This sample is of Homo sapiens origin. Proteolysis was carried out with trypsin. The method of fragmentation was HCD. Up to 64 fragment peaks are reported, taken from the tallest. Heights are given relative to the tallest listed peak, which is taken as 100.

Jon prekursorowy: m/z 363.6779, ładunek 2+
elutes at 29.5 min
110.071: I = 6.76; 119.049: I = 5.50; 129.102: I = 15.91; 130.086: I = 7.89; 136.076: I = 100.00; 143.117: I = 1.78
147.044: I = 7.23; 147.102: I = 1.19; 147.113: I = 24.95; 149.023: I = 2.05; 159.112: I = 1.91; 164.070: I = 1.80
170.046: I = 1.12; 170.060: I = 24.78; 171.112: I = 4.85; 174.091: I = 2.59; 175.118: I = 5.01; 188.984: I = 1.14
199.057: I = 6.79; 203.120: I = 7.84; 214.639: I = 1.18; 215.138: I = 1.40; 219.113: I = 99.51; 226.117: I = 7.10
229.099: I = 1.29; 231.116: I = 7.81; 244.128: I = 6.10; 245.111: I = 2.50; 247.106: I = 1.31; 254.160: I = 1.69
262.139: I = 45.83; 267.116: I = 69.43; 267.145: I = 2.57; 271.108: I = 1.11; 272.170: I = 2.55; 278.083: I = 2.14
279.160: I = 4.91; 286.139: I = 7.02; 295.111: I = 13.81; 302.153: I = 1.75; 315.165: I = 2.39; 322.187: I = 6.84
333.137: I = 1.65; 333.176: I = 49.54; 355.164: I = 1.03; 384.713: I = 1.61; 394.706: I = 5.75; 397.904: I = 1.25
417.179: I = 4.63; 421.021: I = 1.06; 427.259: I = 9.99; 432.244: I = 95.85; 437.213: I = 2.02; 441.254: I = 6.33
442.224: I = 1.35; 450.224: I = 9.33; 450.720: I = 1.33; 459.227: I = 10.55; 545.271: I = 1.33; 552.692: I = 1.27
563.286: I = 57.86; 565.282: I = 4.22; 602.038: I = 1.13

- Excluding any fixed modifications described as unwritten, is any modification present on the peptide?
  No modification to report.

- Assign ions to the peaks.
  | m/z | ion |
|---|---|
| 147.113 | y1 |
| 262.139 | y2 |
| 333.176 | y3 |
| 432.244 | y4 |
| 563.286 | y5 |
| 295.111 | b2 |
| 129.102 | y1-18 |
| 130.086 | y1-17 |
| 244.128 | y2-18 |
| 245.111 | y2-17 |
| 315.165 | y3-18 |
| 545.271 | y5-18 |
| 267.116 | a2 |
| 355.164 | prec-17^2 |
| 143.117 | internal-VA-28 |
| 171.112 | internal-VA |
| 203.120 | internal-MV-28 |
| 231.116 | internal-MV |
| 286.139 | internal-VAD |
| 302.153 | internal-MVA |
| 417.179 | internal-MVAD |
| 136.076 | imm Y |

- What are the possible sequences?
  YMVADK [0.99]

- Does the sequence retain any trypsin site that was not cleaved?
  None present.

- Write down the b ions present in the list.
  b2.

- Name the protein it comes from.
  Serine/threonine-protein phosphatase 2A 65 kDa regulatory subunit A alpha isoform (PPP2R1A, P30153), residues 261 to 266.